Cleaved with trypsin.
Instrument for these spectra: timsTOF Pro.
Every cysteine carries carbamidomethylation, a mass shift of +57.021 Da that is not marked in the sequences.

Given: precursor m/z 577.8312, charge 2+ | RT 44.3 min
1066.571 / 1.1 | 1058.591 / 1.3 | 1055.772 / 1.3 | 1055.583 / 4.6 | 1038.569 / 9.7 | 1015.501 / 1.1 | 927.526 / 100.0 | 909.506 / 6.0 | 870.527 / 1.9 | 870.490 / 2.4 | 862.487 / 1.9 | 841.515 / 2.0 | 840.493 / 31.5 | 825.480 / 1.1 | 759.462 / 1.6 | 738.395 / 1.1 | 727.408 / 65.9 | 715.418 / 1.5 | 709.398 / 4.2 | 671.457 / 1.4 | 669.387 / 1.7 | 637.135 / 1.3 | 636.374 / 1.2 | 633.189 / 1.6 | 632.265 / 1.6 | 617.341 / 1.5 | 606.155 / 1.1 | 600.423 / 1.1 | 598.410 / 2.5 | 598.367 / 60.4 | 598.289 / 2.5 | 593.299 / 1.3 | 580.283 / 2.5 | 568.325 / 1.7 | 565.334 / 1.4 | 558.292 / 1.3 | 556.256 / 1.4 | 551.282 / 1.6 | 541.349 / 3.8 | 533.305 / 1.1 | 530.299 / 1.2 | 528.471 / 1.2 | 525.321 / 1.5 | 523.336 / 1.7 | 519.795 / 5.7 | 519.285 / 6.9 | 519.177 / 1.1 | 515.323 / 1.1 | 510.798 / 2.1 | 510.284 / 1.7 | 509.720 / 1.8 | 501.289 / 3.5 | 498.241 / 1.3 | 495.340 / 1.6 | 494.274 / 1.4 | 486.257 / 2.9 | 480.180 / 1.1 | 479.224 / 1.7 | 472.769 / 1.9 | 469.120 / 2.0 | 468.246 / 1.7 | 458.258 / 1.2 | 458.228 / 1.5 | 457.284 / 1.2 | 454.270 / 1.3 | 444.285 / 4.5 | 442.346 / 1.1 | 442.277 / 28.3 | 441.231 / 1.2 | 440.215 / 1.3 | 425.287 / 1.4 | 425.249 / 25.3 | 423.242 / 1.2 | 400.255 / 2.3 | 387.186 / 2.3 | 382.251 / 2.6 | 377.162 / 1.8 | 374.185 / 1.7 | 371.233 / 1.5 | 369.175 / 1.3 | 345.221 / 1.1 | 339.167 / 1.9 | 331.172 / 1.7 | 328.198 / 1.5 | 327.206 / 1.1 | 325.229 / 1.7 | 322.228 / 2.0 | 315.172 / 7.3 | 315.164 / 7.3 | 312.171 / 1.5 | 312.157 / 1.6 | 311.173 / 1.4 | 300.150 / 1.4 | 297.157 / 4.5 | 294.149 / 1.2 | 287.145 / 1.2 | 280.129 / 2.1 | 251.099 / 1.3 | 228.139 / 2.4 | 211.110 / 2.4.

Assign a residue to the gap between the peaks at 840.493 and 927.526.
Spacing 87.033 -> serine (S), residue mass 87.032.

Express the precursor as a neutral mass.
A neutral mass of 1153.648 Da follows from (m/z − 1.00728) × 2.

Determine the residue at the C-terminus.
It is glycine (G).

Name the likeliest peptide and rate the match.
  VQSLEGVPLRG	99%

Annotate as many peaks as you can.
- y3, 345.221
- y4, 442.277
- y5, 541.349
- y6, 598.367
- y7, 727.408
- y8, 840.493
- y9, 927.526
- y10, 1055.583
- b3, 315.164
- y3-NH3, 328.198
- y4-NH3, 425.249
- y7-H2O, 709.398
- y9-H2O, 909.506
- y10-H2O²⁺, 519.285
- b2-NH3, 211.110
- b3-H2O, 297.157
- internal SLEG, 387.186
- internal QSLE, 458.228

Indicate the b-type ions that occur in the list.
b3.